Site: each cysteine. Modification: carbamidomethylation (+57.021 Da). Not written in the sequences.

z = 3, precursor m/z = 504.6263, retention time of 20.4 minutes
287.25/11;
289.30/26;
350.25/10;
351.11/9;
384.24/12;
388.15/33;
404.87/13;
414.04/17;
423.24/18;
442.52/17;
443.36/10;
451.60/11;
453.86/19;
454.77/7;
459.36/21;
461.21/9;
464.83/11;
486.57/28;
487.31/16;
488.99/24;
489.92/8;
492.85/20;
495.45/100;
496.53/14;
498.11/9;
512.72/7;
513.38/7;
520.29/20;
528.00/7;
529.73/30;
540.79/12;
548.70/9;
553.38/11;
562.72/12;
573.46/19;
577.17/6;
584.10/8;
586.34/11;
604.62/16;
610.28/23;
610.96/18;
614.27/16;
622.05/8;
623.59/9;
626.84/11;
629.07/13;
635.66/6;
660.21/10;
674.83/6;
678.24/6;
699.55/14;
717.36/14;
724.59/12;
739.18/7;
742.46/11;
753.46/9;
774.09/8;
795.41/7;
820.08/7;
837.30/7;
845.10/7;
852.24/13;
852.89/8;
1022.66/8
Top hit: IKVIGVGGAGSNAVNR [confident]
Modifications: none
Precursor error: -0.6 ppm
Matched intensity: 30%
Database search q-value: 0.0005
From protein: Cell division protein FtsZ (ftsZ, A0A2T5IR51)
Protein's organism: Trichococcus patagoniensis
Measured neutral mass: 1510.857 Da
Order taken from the database: I1-K2, G5-V6, N15-R16
Peaks accounted for:
ion	m/z
y2 +NR	289.30
y3 +V	388.15
y4 +A	459.36
y5 +N	573.46
y5(2+)	287.25
y6 +S	660.21
y7 +G	717.36
y9(2+) +GA	423.24
y10(2+) +G	451.60
y12(2+) +GV	529.73
y13(2+) +I	586.34
y14(2+) +V	635.66
b6	610.28
b8 +GG	724.59
b9 +A	795.41
b13(2+)	562.72
y13-H2O(2+)	577.17

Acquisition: The material is from Trichococcus patagoniensis. Sample conditions: strain: DSM 18806T; material: cells; treatment: growth at 30 °C; extract: French press lysate, in-gel tryptic digest; fraction: gel slice a. The enzyme used for digestion was trypsin. Instrument and fragmentation method: LTQ Orbitrap, CID. Fragment masses are of low resolution, good to about 0.5 m/z.